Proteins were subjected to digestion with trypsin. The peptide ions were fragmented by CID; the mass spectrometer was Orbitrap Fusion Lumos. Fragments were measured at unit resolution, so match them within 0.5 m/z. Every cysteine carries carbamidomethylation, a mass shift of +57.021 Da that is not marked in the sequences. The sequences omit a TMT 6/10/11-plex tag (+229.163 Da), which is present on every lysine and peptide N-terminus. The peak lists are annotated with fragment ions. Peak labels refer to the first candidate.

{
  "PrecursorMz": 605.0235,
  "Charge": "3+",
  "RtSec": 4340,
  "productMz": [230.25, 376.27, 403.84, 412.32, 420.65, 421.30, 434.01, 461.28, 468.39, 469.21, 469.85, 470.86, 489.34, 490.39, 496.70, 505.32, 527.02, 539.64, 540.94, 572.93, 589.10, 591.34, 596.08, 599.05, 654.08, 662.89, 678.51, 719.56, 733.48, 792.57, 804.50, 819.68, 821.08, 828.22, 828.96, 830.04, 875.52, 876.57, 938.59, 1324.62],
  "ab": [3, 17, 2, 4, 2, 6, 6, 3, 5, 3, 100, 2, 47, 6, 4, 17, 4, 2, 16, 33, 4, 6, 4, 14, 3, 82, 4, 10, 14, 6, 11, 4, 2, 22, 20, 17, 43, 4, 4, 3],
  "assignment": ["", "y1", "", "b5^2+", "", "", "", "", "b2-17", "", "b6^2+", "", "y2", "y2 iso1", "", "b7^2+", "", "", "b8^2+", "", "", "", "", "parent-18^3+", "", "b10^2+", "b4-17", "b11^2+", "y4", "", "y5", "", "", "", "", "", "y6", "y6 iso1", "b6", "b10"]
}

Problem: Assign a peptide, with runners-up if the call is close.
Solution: VRPLQDAAEDLK
How sure: very high

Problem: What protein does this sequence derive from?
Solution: E3 ubiquitin-protein ligase TRIM11 (TRIM11, Q96F44), residues 125 to 136.

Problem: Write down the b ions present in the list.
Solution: b5, b6, b7, b8, b10 and b11.

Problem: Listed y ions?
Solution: y1, y2, y4, y5 and y6.